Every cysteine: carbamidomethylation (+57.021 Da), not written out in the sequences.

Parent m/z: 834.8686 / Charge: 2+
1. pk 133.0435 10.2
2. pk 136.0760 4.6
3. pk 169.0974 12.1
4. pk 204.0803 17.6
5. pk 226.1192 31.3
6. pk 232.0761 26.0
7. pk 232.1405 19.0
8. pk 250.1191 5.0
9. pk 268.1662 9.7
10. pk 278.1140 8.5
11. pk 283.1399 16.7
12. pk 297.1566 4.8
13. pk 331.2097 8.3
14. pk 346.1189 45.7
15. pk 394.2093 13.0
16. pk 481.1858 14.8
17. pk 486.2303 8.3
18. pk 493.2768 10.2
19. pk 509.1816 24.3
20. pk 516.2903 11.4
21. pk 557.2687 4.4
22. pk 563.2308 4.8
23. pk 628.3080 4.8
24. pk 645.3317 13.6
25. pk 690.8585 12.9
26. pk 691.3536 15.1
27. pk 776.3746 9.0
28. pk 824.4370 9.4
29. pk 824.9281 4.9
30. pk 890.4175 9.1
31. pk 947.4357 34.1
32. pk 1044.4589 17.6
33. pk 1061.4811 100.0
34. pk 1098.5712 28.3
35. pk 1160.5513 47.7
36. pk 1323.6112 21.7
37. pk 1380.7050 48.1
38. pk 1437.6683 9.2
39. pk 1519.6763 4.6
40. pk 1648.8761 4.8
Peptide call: CANYVNGNMENAVGR
ID confidence: 0.99
Also possible: none in contention
Mods: only the fixed ones | Chemical formula: C66H105N23O24S2 | Share of listed intensity explained: 66% | Bonds covered: 11 of 14 | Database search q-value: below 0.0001 | Organism: Mus musculus | Precursor neutral mass: 1667.723 Da
Assignments: 133.0435 -> a1, 136.0760 -> imm. Y, 204.0803 -> a2, 232.0761 -> b2, 232.1405 -> y2, 250.1191 -> internal-NY-CO, 278.1140 -> internal-NY, 331.2097 -> y3, 346.1189 -> b3, 481.1858 -> a4, 509.1816 -> b4, 516.2903 -> y5, 628.3080 -> y6-NH3, 645.3317 -> y6, 776.3746 -> y7, 890.4175 -> y8, 947.4357 -> y9, 1044.4589 -> y10-NH3, 1061.4811 -> y10, 1160.5513 -> y11, 1323.6112 -> y12, 1437.6683 -> y13

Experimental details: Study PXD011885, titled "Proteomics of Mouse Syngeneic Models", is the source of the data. Species: Mus musculus. Protein digestion was performed with trypsin. MS/MS on Q Exactive, fragmentation by HCD.